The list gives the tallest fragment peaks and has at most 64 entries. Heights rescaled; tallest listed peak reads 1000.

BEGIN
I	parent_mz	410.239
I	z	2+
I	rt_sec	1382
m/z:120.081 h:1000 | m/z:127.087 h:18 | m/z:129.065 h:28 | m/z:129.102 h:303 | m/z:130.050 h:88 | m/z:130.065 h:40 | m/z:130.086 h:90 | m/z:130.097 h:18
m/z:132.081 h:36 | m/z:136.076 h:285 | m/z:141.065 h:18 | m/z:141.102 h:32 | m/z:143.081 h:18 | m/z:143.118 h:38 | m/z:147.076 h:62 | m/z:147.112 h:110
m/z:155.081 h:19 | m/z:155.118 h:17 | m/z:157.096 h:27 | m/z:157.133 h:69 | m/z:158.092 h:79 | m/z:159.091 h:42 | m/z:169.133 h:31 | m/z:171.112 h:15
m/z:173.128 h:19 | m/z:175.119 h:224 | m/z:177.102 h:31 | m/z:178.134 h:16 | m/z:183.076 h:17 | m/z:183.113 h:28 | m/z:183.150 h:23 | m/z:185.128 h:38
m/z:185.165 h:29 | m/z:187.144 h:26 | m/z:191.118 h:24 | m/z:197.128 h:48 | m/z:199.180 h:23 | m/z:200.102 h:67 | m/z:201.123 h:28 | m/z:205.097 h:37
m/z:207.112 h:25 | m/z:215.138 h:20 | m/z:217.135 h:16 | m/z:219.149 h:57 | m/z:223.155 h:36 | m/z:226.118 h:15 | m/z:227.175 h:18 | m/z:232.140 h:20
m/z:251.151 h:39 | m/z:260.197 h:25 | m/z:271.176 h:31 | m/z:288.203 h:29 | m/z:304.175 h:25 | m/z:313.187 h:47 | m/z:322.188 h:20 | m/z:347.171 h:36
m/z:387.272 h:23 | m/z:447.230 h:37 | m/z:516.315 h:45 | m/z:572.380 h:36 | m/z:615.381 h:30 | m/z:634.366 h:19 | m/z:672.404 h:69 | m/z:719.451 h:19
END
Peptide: FGVIVER [90%]
Modified residues: none
Calculated monoisotopic mass: 818.4650 Da
Explained intensity: 39%
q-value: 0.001
Ion assignments:
m/z 120.081: imm. F
m/z 175.119: y1+
m/z 158.092: y1-NH3+
m/z 672.404: y6+
m/z 516.315: b5+
m/z 205.097: b2+
m/z 177.102: a2+
m/z 615.381: y5+

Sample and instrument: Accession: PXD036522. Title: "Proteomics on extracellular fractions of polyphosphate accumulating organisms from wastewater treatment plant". Enzyme: trypsin. How were the spectra acquired? On Q Exactive, using HCD.